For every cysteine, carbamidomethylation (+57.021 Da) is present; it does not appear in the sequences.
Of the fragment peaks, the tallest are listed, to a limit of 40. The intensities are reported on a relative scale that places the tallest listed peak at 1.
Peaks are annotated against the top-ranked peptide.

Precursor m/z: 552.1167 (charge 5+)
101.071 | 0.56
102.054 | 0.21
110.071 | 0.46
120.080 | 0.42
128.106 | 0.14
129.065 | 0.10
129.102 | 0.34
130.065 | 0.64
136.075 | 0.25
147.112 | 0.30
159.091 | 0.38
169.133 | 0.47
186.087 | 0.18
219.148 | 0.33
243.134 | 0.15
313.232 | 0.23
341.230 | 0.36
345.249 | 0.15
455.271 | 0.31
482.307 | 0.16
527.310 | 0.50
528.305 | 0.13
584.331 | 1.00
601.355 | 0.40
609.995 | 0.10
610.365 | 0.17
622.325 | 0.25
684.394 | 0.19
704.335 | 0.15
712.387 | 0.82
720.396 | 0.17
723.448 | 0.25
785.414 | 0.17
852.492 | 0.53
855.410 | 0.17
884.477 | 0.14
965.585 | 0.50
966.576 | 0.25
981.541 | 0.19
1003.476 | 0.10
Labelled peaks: Q immonium at 101.071 | E immonium at 102.054 | H immonium at 110.071 | y(1)-H2O at 129.102 | Y immonium at 136.075 | y(1) at 147.112 | W immonium at 159.091 | int. GQ at 186.087 | int. IE at 243.134 | a(3) at 313.232 | b(3) at 341.230 | y(3) at 345.249 | y(4) at 482.307 | b(4) at 527.310 | b(5) at 584.331 | y(5) at 610.365 | y(12)-H2O(2+) at 684.394 | b(6) at 712.387 | y(6) at 723.448 | y(7) at 852.492 | y(8) at 965.585
Likeliest peptide: RLAWGQPVGLRHTGYVIELQHVVK (0.90)
Modified residues: none
Elemental formula: C127H202N38O31
Calculated mass: 2755.5398 Da
Mass error: +2.6 ppm
Explained intensity: 62%
Bond coverage: 11 of 23
Protein match: Glutamine--tRNA ligase (QARS1, P47897)
Measured neutral mass: 2755.547 Da

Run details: The sample material stems from Homo sapiens. Peptides were produced with trypsin as the protease. The experiment used HCD for fragmentation.